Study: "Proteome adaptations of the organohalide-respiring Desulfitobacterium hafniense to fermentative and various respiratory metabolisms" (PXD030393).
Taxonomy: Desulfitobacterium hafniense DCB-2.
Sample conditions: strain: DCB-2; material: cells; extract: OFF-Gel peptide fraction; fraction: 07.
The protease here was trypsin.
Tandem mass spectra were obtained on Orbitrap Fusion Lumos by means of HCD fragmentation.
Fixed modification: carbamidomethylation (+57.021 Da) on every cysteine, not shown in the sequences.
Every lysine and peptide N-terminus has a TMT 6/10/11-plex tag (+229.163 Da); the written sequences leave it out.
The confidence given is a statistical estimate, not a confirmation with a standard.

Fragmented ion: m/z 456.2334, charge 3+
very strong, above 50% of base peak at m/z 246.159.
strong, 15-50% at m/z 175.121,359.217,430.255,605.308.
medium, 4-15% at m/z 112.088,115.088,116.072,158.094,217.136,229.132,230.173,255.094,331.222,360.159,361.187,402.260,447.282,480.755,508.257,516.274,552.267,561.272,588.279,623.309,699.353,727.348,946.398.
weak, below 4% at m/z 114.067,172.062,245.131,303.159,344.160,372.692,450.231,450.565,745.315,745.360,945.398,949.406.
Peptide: unidentified
Precursor neutral mass: 1365.678 Da